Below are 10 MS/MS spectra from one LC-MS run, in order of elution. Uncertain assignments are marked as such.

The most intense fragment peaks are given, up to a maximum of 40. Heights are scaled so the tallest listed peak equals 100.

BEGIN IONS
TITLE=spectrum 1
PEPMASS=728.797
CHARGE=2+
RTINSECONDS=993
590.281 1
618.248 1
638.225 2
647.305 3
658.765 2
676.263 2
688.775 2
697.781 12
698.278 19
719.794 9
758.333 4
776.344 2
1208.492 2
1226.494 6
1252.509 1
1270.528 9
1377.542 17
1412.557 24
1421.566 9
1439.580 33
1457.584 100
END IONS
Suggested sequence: ADTGIAVEGASDAAR, carrying an iron(III) ion in place of three protons (+52.911 Da) at an undetermined site
Confidence: 40%
Observed mass: 1455.579 Da
Fragment matches: 590.281 -> y6, 647.305 -> y7, 719.794 -> prec-18(2+), 1252.509 -> y13-18, 1270.528 -> y13

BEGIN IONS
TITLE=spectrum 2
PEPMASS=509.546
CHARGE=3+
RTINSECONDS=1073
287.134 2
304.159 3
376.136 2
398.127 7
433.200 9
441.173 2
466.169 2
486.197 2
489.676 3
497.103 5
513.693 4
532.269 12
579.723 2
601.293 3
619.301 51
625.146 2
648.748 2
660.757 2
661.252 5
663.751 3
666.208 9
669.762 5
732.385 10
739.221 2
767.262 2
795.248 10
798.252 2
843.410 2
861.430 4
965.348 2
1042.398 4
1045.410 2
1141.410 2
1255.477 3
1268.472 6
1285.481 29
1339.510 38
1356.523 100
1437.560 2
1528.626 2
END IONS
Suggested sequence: AVAGADQELSVEER + an iron(III) ion in place of three protons (+52.911 Da) (site open)
Confidence: 90%
Protein: 14-3-3 domain-containing protein (PDIGIT_LOCUS12876, A0A9W4UN16)
Residues: 28-41
Observed mass: 1525.616 Da
Fragment matches: 287.134 -> y2-17, 304.159 -> y2, 433.200 -> y3, 532.269 -> y4, 601.293 -> y5-18, 619.301 -> y5, 666.208 -> b7, 669.762 -> y12-18(2+), 732.385 -> y6, 795.248 -> b8, 843.410 -> y7-18, 861.430 -> y7, 1268.472 -> y11-17, 1285.481 -> y11, 1339.510 -> y12-17, 1356.523 -> y12, 1437.560 -> y13-18

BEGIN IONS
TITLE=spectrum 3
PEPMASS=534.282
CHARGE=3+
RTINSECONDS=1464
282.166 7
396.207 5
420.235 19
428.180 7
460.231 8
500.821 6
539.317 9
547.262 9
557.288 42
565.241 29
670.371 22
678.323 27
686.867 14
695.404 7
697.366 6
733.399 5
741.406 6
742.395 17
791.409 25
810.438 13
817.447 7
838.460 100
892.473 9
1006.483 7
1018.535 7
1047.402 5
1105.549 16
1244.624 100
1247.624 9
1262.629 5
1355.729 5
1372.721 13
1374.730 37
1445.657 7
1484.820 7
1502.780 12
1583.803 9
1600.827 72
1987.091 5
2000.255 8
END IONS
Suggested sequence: DLKPENILLHQSGH
Confidence: 90%
Intensity explained: 43%
Protein: non-specific serine/threonine protein kinase (PDIGIT_LOCUS908, A0A9W4U2N4)
Residues: 370-383
Observed mass: 1599.824 Da
Fragment matches: 396.207 -> y7(2+), 428.180 -> y4, 565.241 -> y5, 678.323 -> y6, 686.867 -> y12(2+), 791.409 -> y7, 810.438 -> b7, 1018.535 -> y9, 1244.624 -> y11, 1372.721 -> y12, 1600.827 -> prec

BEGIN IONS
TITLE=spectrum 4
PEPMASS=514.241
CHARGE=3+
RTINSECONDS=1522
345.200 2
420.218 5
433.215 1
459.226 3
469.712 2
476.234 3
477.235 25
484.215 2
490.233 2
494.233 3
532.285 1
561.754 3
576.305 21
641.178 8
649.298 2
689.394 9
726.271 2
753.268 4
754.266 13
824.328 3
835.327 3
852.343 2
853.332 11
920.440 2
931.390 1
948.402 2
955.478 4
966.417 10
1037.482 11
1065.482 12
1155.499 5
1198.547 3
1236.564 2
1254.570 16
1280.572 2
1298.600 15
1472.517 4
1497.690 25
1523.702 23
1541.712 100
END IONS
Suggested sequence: DKVDEIVLVGGSTR with an iron(III) ion in place of three protons (+52.911 Da) (unlocalised)
Confidence: 90%
Protein: non-chaperonin molecular chaperone ATPase (PDIGIT_LOCUS2044, A0A9W4U319)
Residues: 333-346
Observed mass: 1539.701 Da
Fragment matches: 345.200 -> y7(2+), 420.218 -> y4, 459.226 -> y5-18, 477.235 -> y5, 576.305 -> y6, 649.298 -> y12(2+), 689.394 -> y7, 753.268 -> b6, 852.343 -> b7, 948.402 -> b8-17, 1065.482 -> y10-18, 1198.547 -> y11, 1280.572 -> y12-17

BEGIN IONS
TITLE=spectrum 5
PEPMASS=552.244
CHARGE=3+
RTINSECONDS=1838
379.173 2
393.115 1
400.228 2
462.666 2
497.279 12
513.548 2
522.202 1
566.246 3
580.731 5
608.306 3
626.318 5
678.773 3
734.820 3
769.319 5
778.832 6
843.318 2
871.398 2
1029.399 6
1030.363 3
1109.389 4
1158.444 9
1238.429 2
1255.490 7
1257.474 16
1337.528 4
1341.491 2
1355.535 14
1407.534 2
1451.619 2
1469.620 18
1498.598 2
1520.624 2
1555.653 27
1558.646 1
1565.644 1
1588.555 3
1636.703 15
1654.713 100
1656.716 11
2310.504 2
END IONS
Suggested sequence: no confident match
Observed mass: 1653.710 Da

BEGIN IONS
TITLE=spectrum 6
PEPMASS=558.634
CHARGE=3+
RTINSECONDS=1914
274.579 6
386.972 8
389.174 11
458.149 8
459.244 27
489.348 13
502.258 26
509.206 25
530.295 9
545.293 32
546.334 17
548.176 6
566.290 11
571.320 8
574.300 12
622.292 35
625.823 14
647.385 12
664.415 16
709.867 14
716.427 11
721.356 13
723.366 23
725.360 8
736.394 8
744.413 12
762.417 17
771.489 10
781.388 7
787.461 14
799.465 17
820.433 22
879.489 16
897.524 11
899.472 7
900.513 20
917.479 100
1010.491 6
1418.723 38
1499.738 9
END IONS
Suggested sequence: AIAPAYGIPVVLHTDH
Confidence: 90%
Intensity explained: 53%
Protein: Fructose-bisphosphate aldolase (PDIGIT_LOCUS13135, A0A9W4UQG6)
Residues: 96-111
Observed mass: 1672.880 Da
Fragment matches: 459.244 -> y8(2+), 502.258 -> int(PAYGI), 509.206 -> y4, 546.334 -> int(PVVLH), 622.292 -> y5, 625.823 -> y11(2+), 647.385 -> int(PVVLHT), 709.867 -> y13(2+), 721.356 -> y6, 736.394 -> y14-18(2+), 820.433 -> y7, 899.472 -> y8-18, 917.479 -> y8, 1418.723 -> y13

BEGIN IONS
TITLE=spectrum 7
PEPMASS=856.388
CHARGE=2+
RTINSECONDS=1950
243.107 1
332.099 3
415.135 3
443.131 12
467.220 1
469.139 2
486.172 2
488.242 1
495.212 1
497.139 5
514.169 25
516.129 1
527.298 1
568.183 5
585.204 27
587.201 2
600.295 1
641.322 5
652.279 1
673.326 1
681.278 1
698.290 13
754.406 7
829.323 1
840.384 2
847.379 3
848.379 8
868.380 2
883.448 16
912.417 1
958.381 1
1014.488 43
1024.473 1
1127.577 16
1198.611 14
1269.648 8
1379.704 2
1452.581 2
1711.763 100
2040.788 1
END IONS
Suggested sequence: C[Carbamidomethyl]GNQ[Ammonia-loss]AAIMEIDEHLK
Confidence: 60%
Alternatives: C[Carbamidomethyl]GN[Ammonia-loss]QAAIMEIDEHLK, probability 15%
Observed mass: 1710.761 Da
Fragment matches, taking the likeliest candidate: 332.099 -> b3, 415.135 -> a4, 443.131 -> b4, 486.172 -> a5, 497.139 -> b5-17, 514.169 -> b5, 568.183 -> b6-17, 585.204 -> b6, 641.322 -> y5, 698.290 -> b7, 754.406 -> y6, 829.323 -> b8, 847.379 -> prec-18(2+), 883.448 -> y7, 958.381 -> b9, 1014.488 -> y8, 1127.577 -> y9, 1198.611 -> y10, 1269.648 -> y11, 1452.581 -> b13, 1711.763 -> prec

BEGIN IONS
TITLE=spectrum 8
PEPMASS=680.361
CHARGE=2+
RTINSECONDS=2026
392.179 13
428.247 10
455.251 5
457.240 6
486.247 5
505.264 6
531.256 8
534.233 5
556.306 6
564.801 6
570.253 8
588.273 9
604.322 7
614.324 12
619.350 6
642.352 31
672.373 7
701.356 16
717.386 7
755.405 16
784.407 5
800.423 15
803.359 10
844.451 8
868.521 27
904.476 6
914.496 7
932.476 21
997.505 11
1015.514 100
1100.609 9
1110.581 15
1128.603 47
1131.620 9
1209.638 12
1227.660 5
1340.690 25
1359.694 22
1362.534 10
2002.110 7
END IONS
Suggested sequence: LVSQPTFANGLVGG
Confidence: 90%
Intensity explained: 46%
Protein: Mitochondrial phosphate carrier protein (PDIGIT_LOCUS9679, A0A9W4XT27)
Residues: 162-175
Observed mass: 1358.707 Da
Fragment matches: 428.247 -> b4, 531.256 -> int(PTFAN), 588.273 -> int(PTFANG), 755.405 -> b7-18, 844.451 -> b8, 932.476 -> y10, 997.505 -> b10-18, 1015.514 -> b10, 1100.609 -> a11, 1110.581 -> b11-18, 1128.603 -> b11, 1227.660 -> b12

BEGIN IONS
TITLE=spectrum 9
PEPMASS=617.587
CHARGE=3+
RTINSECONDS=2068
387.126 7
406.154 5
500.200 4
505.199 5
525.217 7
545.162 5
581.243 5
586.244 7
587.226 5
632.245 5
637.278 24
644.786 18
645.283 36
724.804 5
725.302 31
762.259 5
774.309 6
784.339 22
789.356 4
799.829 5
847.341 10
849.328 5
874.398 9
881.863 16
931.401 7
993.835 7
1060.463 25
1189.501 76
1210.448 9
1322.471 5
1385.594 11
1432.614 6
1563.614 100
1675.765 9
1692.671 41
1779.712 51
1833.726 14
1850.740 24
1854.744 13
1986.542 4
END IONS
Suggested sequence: ASEDC[Carbamidomethyl]VEEFFHLAHC[Carbamidomethyl]
Confidence: 99%
Intensity explained: 62%
Protein: Cytochrome b-c1 complex subunit 6, mitochondrial (PDIGIT_LOCUS3553, A0A9W4U6W7)
Residues: 124-138
Observed mass: 1849.739 Da
Fragment matches: 545.162 -> b5-18, 586.244 -> y9-18(2+), 637.278 -> y5, 644.786 -> y10(2+), 724.804 -> y11(2+), 784.339 -> y6, 931.401 -> y7, 1060.463 -> y8, 1189.501 -> y9, 1563.614 -> y12, 1692.671 -> y13, 1779.712 -> y14, 1850.740 -> prec

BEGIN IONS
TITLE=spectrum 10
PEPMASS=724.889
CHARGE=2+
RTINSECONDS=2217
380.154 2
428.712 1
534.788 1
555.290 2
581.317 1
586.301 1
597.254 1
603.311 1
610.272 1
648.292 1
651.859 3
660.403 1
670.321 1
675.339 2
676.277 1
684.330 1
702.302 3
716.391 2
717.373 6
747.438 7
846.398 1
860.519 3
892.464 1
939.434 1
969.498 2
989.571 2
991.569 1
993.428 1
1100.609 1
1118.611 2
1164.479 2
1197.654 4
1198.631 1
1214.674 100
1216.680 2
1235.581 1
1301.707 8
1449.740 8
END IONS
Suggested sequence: FSPQEISAMVLVK
Confidence: 99%
Intensity explained: 71%
Protein: non-chaperonin molecular chaperone ATPase (PDIGIT_LOCUS2044, A0A9W4U319)
Residues: 117-129
Observed mass: 1447.763 Da
Fragment matches: 660.403 -> y6, 684.330 -> b6-18, 747.438 -> y7, 860.519 -> y8, 989.571 -> y9, 1100.609 -> y10-17, 1197.654 -> y11-17, 1214.674 -> y11, 1301.707 -> y12

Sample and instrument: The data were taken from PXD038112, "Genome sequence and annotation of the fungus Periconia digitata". The material is from Periconia digitata. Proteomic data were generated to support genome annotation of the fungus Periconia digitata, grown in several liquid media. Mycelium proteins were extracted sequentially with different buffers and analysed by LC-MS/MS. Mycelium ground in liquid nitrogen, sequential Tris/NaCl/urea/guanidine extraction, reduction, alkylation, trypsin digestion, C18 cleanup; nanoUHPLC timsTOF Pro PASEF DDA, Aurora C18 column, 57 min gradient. Experimental condition: strain: Y3 (CNCM I-4278); material: mycelium. enzyme=trypsin. The data come from timsTOF Pro.